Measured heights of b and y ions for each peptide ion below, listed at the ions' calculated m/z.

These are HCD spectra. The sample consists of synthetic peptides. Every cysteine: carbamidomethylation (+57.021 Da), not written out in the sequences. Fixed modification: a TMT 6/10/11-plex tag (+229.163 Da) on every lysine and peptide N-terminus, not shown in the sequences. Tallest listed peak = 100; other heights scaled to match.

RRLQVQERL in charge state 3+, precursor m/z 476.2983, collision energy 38
BEGIN PEAKS
m/z 132.102 | intensity 16.0 | label y1
m/z 193.639 | intensity 5.0 | label b1++
m/z 271.690 | intensity 18.0 | label b2++
m/z 288.203 | intensity 37.0 | label y2
m/z 386.271 | intensity 6.0 | label b1
m/z 392.261 | intensity 10.0 | label b4++
m/z 417.246 | intensity 9.0 | label y3
m/z 441.795 | intensity 8.0 | label b5++
m/z 505.825 | intensity 27.0 | label b6++
m/z 521.312 | intensity 13.0 | label y8++
m/z 545.304 | intensity 29.0 | label y4
m/z 570.346 | intensity 100.0 | label b7++
m/z 644.373 | intensity 22.0 | label y5
m/z 772.431 | intensity 20.0 | label y6
m/z 885.515 | intensity 17.0 | label y7
END PEAKS

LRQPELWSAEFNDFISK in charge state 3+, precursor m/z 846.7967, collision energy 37
BEGIN PEAKS
m/z 250.181 | intensity 3.0 | label b2++
m/z 314.211 | intensity 3.0 | label b3++
m/z 343.254 | intensity 10.0 | label b1
m/z 362.737 | intensity 1.0 | label b4++
m/z 376.276 | intensity 27.0 | label y1
m/z 427.258 | intensity 26.0 | label b5++
m/z 463.308 | intensity 100.0 | label y2
m/z 483.800 | intensity 17.0 | label b6++
m/z 499.355 | intensity 6.0 | label b2
m/z 576.392 | intensity 45.0 | label y3
m/z 576.840 | intensity 23.0 | label b7++
m/z 620.356 | intensity 35.0 | label b8++
m/z 627.414 | intensity 5.0 | label b3
m/z 655.875 | intensity 28.0 | label b9++
m/z 720.396 | intensity 56.0 | label b10++
m/z 723.460 | intensity 33.0 | label y4
m/z 724.467 | intensity 9.0 | label b4
m/z 793.930 | intensity 9.0 | label b11++
m/z 838.487 | intensity 18.0 | label y5
m/z 850.952 | intensity 10.0 | label b12++
m/z 853.509 | intensity 11.0 | label b5
m/z 907.962 | intensity 1.0 | label y13++
m/z 908.465 | intensity 32.0 | label b13++
m/z 952.530 | intensity 14.0 | label y6
m/z 966.593 | intensity 9.0 | label b6
m/z 981.999 | intensity 4.0 | label b14++
m/z 1099.599 | intensity 8.0 | label y7
m/z 1152.673 | intensity 5.0 | label b7
m/z 1228.641 | intensity 3.0 | label y8
m/z 1239.705 | intensity 2.0 | label b8
m/z 1299.678 | intensity 1.0 | label y9
m/z 1310.742 | intensity 2.0 | label b9
m/z 1386.710 | intensity 2.0 | label y10
m/z 1439.784 | intensity 5.0 | label b10
END PEAKS

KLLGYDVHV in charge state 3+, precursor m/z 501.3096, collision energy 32
BEGIN PEAKS
m/z 255.145 | intensity 12.0 | label y2
m/z 350.760 | intensity 1.0 | label b2++
m/z 354.214 | intensity 6.0 | label y3
m/z 407.302 | intensity 2.0 | label b3++
m/z 435.812 | intensity 2.0 | label b4++
m/z 517.344 | intensity 2.0 | label b5++
m/z 574.858 | intensity 100.0 | label b6++
m/z 624.392 | intensity 38.0 | label b7++
END PEAKS

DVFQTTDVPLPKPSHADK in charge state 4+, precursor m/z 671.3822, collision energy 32
BEGIN PEAKS
m/z 345.197 | intensity 4.0 | label b1
m/z 350.203 | intensity 5.0 | label y4++
m/z 376.276 | intensity 19.0 | label y1
m/z 393.719 | intensity 1.0 | label y5++
m/z 442.245 | intensity 9.0 | label y6++
m/z 444.266 | intensity 21.0 | label b2
m/z 446.603 | intensity 41.0 | label y8+++
m/z 484.298 | intensity 3.0 | label y9+++
m/z 491.303 | intensity 7.0 | label y2
m/z 516.648 | intensity 65.0 | label y10+++
m/z 549.671 | intensity 15.0 | label y11+++
m/z 562.340 | intensity 8.0 | label y3
m/z 588.014 | intensity 1.0 | label y12+++
m/z 591.334 | intensity 28.0 | label b3
m/z 620.874 | intensity 3.0 | label y7++
m/z 621.696 | intensity 1.0 | label y13+++
m/z 655.379 | intensity 2.0 | label y14+++
m/z 669.401 | intensity 97.0 | label y8++
m/z 699.399 | intensity 2.0 | label y4
m/z 719.393 | intensity 31.0 | label b4
m/z 725.943 | intensity 11.0 | label y9++
m/z 774.469 | intensity 100.0 | label y10++
m/z 786.431 | intensity 1.0 | label y5
m/z 820.440 | intensity 5.0 | label b5
m/z 824.003 | intensity 5.0 | label y11++
m/z 881.517 | intensity 5.0 | label y12++
m/z 883.484 | intensity 9.0 | label y6
m/z 921.488 | intensity 2.0 | label b6
m/z 932.041 | intensity 2.0 | label y13++
m/z 982.565 | intensity 2.0 | label y14++
m/z 1036.515 | intensity 29.0 | label b7
m/z 1135.583 | intensity 8.0 | label b8
END PEAKS

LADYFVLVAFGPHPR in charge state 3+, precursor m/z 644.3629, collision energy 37
BEGIN PEAKS
m/z 175.119 | intensity 3.0 | label y1
m/z 205.119 | intensity 1.0 | label y3++
m/z 253.645 | intensity 4.0 | label y4++
m/z 272.172 | intensity 17.0 | label y2
m/z 282.156 | intensity 5.0 | label y5++
m/z 343.254 | intensity 4.0 | label b1
m/z 355.690 | intensity 7.0 | label y6++
m/z 391.209 | intensity 4.0 | label y7++
m/z 409.231 | intensity 3.0 | label y3
m/z 414.291 | intensity 3.0 | label b2
m/z 440.743 | intensity 2.0 | label y8++
m/z 506.283 | intensity 16.0 | label y4
m/z 529.318 | intensity 33.0 | label b3
m/z 563.305 | intensity 33.0 | label y5
m/z 692.382 | intensity 61.0 | label b4
m/z 710.373 | intensity 44.0 | label y6
m/z 781.410 | intensity 64.0 | label y7
m/z 839.450 | intensity 100.0 | label b5
m/z 880.479 | intensity 44.0 | label y8
m/z 938.518 | intensity 70.0 | label b6
m/z 993.563 | intensity 25.0 | label y9
m/z 1051.603 | intensity 22.0 | label b7
m/z 1092.631 | intensity 5.0 | label y10
m/z 1150.671 | intensity 2.0 | label b8
m/z 1221.708 | intensity 2.0 | label b9
END PEAKS

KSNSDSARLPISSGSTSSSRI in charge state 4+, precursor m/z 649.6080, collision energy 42
BEGIN PEAKS
m/z 132.102 | intensity 4.8 | label y1
m/z 288.203 | intensity 3.2 | label y2
m/z 294.218 | intensity 14.5 | label b1++
m/z 337.734 | intensity 8.1 | label b2++
m/z 375.235 | intensity 3.2 | label y3
m/z 394.755 | intensity 12.9 | label b3++
m/z 435.582 | intensity 56.4 | label b8+++
m/z 438.271 | intensity 6.5 | label b4++
m/z 462.267 | intensity 11.3 | label y4
m/z 473.277 | intensity 4.8 | label b9+++
m/z 495.785 | intensity 100.0 | label b5++
m/z 505.628 | intensity 8.1 | label b10+++
m/z 539.301 | intensity 41.9 | label b6++
m/z 543.323 | intensity 9.7 | label b11+++
m/z 549.299 | intensity 19.4 | label y5
m/z 572.333 | intensity 4.8 | label b12+++
m/z 574.819 | intensity 35.5 | label b7++
m/z 587.428 | intensity 4.8 | label b1
m/z 601.344 | intensity 8.1 | label b13+++
m/z 620.351 | intensity 21.0 | label b14+++
m/z 649.362 | intensity 53.2 | label b15+++
m/z 650.347 | intensity 59.7 | label y6
m/z 652.870 | intensity 11.3 | label b8++
m/z 683.044 | intensity 8.1 | label b16+++
m/z 712.055 | intensity 4.8 | label b17+++
m/z 737.379 | intensity 11.3 | label y7
m/z 770.076 | intensity 19.4 | label b19+++
m/z 794.400 | intensity 24.2 | label y8
m/z 803.431 | intensity 35.5 | label y16++
m/z 881.432 | intensity 21.0 | label y9
m/z 904.461 | intensity 4.8 | label y18++
m/z 930.023 | intensity 6.5 | label b14++
m/z 968.464 | intensity 46.8 | label y10
m/z 973.539 | intensity 4.8 | label b15++
m/z 990.562 | intensity 4.8 | label b5
m/z 1004.998 | intensity 6.5 | label y20++
m/z 1081.548 | intensity 9.7 | label y11
m/z 1178.601 | intensity 37.1 | label y12
m/z 1291.685 | intensity 8.1 | label y13
END PEAKS

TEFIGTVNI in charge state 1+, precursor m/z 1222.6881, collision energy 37
BEGIN PEAKS
m/z 246.145 | intensity 2.0 | label y2
m/z 331.218 | intensity 22.0 | label b1
m/z 460.260 | intensity 100.0 | label b2
m/z 607.329 | intensity 85.0 | label b3
m/z 720.413 | intensity 27.0 | label b4
m/z 777.434 | intensity 29.0 | label b5
m/z 878.482 | intensity 19.0 | label b6
m/z 977.551 | intensity 3.0 | label b7
m/z 1091.593 | intensity 2.0 | label b8
END PEAKS